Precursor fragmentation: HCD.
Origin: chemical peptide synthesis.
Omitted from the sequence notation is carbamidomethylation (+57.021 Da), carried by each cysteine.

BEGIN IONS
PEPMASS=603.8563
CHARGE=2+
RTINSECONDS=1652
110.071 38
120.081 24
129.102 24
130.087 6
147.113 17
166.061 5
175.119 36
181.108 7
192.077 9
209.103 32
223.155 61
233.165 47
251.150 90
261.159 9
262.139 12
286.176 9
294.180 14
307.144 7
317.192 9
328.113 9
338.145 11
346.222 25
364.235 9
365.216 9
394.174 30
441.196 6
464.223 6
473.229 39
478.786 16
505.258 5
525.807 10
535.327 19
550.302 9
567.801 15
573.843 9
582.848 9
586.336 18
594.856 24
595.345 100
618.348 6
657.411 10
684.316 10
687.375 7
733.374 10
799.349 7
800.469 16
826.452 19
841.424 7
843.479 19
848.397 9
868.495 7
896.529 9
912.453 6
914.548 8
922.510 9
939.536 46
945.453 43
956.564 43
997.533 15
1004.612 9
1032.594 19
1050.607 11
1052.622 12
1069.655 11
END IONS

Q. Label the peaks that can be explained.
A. {"y1+": 175.119, "y3+": 317.192, "y6+": 657.411, "y8+": 843.479, "y9+": 956.564, "y9++": 478.786, "y10+": 1069.655, "y10++": 535.327, "b2+": 251.150, "b3+": 364.235, "b5+": 550.302, "b10+": 1032.594, "y8-NH3+": 826.452, "y9-NH3+": 939.536, "y10-NH3+": 1052.622, "b3-H2O+": 346.222, "a2+": 223.155, "parent-H2O++": 594.856, "parent-NH3++": 595.345, "imm(H)": 110.071}

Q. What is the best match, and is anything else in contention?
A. HLLGEALRAAR
Probability: 0.99
Could also be: none close